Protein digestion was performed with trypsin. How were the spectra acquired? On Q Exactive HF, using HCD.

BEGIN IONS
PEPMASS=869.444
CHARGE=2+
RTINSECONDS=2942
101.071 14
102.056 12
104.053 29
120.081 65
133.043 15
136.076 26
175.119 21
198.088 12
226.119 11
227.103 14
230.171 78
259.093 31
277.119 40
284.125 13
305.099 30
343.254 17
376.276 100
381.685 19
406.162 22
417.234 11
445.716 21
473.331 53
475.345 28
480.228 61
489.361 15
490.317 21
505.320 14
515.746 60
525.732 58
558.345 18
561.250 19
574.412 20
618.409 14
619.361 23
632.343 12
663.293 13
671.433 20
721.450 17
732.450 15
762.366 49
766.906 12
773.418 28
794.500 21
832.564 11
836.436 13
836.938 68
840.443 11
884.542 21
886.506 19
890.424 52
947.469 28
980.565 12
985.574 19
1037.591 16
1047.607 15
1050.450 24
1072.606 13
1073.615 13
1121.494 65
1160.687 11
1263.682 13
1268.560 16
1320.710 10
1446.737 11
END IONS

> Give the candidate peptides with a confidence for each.
(ac)-MMLGPEGGEGYVVK(tmt), probability 99%

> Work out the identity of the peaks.
102.056 -> Imm-E | 104.053 -> Imm-M | 136.076 -> Imm-Y | 230.171 -> whole tag | 305.099 -> b2 | 376.276 -> y1 | 475.345 -> y2 | 574.412 -> y3 | 632.343 -> y10(2+) | 794.500 -> y5 | 980.565 -> y7 | 1037.591 -> y8 | 1263.682 -> y10 | 1320.710 -> y11
Apparently also in the isolation window: (tmt)-AMLNNLVSPGSGQMELLENK(tmt), 3+, precursor 868.47. Ions: 490.317 -> y2 | 619.361 -> y3 | 732.450 -> y4 | 773.418 -> b5 | 886.506 -> b6 | 985.574 -> b7 | 1072.606 -> b8